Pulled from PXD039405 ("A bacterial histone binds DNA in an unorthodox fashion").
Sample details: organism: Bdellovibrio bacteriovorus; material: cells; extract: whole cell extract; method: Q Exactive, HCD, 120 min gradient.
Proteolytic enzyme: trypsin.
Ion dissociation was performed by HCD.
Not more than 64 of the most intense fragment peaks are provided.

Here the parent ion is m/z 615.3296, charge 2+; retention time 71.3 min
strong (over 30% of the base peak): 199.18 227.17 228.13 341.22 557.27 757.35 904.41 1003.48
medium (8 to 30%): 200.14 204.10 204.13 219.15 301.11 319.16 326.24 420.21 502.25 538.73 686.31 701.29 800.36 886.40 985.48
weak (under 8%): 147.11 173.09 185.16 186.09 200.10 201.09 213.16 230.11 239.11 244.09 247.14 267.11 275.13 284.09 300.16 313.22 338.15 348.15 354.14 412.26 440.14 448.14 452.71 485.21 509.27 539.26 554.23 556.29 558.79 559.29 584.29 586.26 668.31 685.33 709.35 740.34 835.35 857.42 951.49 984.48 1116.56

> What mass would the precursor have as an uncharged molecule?
Result 1228.645 Da; calc: (m/z − 1.00728) × 2.

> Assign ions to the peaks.
147.11 = y1, 204.13 = y2, 319.16 = y3, 420.21 = y4, 557.27 = y5, 686.31 = y6, 757.35 = y7, 904.41 = y8, 452.71 = y8++, 1003.48 = y9, 502.25 = y9++, 1116.56 = y10, 558.79 = y10++, 227.17 = b2, 326.24 = b3, 539.26 = y5-H2O, 668.31 = y6-H2O, 886.40 = y8-H2O, 985.48 = y9-H2O, 199.18 = a2, 173.09 = internal-AE-CO, 185.16 = internal-LV-CO, 201.09 = internal-AE, 213.16 = internal-LV, 219.15 = internal-VF-CO, 239.11 = internal-HT, 247.14 = internal-VF, 267.11 = internal-EH, 338.15 = internal-AEH, 348.15 = internal-FAE, 354.14 = internal-HTN[+0.9840], 485.21 = internal-FAEH, 559.29 = y10++ M+1

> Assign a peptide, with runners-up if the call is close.
#1 ILVFAEHTN[+0.9840]GK [high, 99%]